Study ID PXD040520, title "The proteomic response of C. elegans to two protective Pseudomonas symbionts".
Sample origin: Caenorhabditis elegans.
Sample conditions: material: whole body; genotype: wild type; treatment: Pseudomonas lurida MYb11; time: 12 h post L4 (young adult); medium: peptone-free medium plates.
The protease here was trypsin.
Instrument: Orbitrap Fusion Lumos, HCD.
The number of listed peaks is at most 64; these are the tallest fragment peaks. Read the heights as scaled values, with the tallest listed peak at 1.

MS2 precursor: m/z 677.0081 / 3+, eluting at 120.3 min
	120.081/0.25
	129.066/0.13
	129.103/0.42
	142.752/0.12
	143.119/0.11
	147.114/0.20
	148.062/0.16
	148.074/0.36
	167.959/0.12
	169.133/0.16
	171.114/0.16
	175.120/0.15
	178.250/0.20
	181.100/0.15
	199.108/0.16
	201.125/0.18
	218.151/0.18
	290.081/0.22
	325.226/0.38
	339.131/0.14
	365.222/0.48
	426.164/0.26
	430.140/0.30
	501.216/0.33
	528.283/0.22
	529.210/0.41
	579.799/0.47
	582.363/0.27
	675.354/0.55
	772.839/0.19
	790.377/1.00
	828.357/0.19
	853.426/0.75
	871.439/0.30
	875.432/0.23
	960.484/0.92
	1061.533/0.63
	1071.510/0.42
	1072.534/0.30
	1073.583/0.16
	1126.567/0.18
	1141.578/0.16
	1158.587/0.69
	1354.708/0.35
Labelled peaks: imm F (120.081) | y1-H2O (129.103) | internal GI-CO (143.119) | y1 (147.114) | internal GI (171.114) | internal PT-H2O (181.100) | internal PT (199.108) | y2-NH3 (201.125) | y2 (218.151) | b2 (290.081) | internal VKP (325.226) | y3 (365.222) | b4-H2O (430.140) | y4 (528.283) | b5-H2O (529.210) | y10²⁺ (579.799) | y5 (675.354) | y6 (790.377) | b8-H2O (853.426) | b8 (871.439) | y8 (960.484) | y9 (1061.533) | b11 (1126.567) | y10 (1158.587) | y12 (1354.708)
Assignment: EC[Carbamidomethyl]TGVKPVPTGIDFYFAK (prob. 99%)
Formula: C94H141N21O27S
Calculated mass: 2028.0026 Da
Error: -0.1 ppm
Explained intensity: 71%
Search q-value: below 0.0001
Protein match: 60S ribosomal export protein NMD3 (CELE_T25G3.3, Q22792)
Order not shown by the fragments: E1-C2, T3-K6, P7-V8